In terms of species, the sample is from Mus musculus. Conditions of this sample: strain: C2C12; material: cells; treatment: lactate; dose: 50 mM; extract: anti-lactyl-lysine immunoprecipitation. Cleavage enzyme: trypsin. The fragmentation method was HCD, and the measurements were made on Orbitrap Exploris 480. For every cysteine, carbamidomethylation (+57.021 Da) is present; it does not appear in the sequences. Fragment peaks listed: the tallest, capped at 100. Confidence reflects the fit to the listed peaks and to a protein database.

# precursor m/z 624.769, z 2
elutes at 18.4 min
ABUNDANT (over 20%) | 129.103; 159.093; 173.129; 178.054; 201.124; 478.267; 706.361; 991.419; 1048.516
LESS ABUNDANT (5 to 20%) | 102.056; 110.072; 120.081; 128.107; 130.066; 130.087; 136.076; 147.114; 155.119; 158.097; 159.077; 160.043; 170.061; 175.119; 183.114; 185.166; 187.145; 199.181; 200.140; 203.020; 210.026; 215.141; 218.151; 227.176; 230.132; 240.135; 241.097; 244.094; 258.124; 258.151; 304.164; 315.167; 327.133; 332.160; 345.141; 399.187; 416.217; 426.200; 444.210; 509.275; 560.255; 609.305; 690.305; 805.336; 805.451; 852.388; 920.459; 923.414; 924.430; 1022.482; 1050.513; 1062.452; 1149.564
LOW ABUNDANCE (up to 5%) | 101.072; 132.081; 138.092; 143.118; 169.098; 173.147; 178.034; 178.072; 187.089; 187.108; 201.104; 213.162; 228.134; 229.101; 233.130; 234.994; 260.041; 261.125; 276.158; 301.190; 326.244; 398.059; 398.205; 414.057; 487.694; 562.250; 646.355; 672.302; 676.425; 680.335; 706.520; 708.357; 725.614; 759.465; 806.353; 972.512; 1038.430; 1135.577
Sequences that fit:
- WAWDQEEER | 99%
PTMs: none; Formula: C55H73N15O19; Calculated monoisotopic mass: 1247.5207 Da; Share of listed intensity explained: 19%; Cleavages seen: 7 of 8; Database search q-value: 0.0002; Source protein: LIM domain only 7 (Lmo7, A0AAQ4VMW3); Residues: 1231-1239; Measured neutral mass: 1247.523 Da
Peak identities:
Q immonium: 101.07
E immonium: 102.06
W immonium: 159.09
y1: 175.12
a2: 230.13
b2: 258.12
y2: 304.16
b3-18: 426.20
b3: 444.21
y7-17^2: 487.69
y4: 562.25
y5-18: 672.30
y5: 690.31
y6: 805.34
y7: 991.42
y8: 1062.45
Probable second peptide in the scan: VTGADVPMPYAK, 2+, precursor 624.82. Ions: y1 147.11, b2 201.12, y2 218.15, y4 478.27, y5 609.31, y6 706.36, y8 920.46, y10 1048.52, y11 1149.56